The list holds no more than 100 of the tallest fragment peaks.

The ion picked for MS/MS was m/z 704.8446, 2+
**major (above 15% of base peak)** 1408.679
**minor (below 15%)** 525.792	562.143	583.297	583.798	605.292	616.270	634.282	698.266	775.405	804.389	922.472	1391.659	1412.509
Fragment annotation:
  605.292 y5
  775.405 y7 +AV
  922.472 y8 +F
  525.792 y9 2+ +K
  583.297 y10 2+ +D
  634.282 b5
  804.389 b7 +AV
  616.270 b5-H2O
  1408.679 precursor
  583.798 y10 2+ iso1
Call: DQDKFAVTSQNR, probability 90%
Modifications: none
Calculated monoisotopic mass: 1407.6743 Da
Cleavages seen: 5 of 11
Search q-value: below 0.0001
Protein match: Acetyl-CoA acetyltransferase (CCNA_00544, A0A0H3C5Q0)
Protein positions: 173-184
Precursor neutral mass: 1407.675 Da

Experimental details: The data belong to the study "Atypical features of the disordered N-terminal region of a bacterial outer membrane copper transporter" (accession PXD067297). Sample organism: Caulobacter vibrioides NA1000. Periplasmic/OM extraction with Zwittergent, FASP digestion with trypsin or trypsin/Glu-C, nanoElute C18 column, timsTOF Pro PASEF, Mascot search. Recorded for this sample: strain: NA1000; medium: PYE. Digestion of the proteins employed trypsin. The data come from timsTOF Pro.